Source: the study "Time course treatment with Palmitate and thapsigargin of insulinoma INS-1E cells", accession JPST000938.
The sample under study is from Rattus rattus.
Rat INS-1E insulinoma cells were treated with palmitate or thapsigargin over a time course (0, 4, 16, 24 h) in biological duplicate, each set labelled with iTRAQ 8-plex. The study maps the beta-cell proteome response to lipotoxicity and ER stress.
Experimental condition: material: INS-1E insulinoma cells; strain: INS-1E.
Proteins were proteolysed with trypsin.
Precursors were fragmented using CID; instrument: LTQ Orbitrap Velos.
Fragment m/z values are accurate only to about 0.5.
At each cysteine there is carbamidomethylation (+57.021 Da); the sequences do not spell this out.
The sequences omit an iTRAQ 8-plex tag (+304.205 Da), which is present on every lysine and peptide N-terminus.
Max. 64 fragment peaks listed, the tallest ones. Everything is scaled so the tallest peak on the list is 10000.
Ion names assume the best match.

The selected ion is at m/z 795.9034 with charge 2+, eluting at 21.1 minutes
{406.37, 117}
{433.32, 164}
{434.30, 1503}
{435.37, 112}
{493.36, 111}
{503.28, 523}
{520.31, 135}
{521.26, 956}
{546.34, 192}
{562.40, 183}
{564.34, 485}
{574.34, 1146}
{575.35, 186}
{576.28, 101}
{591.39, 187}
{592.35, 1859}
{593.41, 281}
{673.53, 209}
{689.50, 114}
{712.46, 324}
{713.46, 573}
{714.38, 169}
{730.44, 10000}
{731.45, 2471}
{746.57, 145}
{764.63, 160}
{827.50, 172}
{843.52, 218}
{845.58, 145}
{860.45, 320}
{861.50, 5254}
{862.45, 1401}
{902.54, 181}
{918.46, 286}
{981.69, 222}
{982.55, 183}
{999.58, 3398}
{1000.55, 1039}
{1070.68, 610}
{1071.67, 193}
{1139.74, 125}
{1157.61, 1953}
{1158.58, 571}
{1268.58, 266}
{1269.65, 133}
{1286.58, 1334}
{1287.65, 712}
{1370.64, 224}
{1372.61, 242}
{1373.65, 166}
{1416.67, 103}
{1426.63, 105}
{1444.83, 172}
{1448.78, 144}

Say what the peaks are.
y7 = 730.44, b6 = 861.50, y10 = 999.58, y7 isotope = 731.45, y12 = 1157.61, b3 = 592.35, b1 = 434.30, b6 isotope = 862.45, b3-H2O = 574.34, y10 isotope = 1000.55, b2 = 521.26, y11 = 1070.68, y7-NH3 = 713.46, y12 isotope = 1158.58, b2-H2O = 503.28, a3 = 564.34, y7-H2O = 712.46, b7 = 918.46, b3 isotope = 593.41, b6-H2O = 843.52, y6 = 673.53, y11 isotope = 1071.67, b3-H2O isotope = 575.35, y7-NH3 isotope = 714.38, b1 isotope = 435.37

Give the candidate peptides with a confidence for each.
ESAPGDGPSTVNR 99%

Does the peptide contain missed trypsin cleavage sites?
The peptide contains none.

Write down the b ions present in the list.
b1, b2, b3, b6 and b7.

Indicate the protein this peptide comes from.
Ubiquitin-associated protein 2 (Ubap2, A0A0G2JYI7, Rattus norvegicus), residues 486 to 498.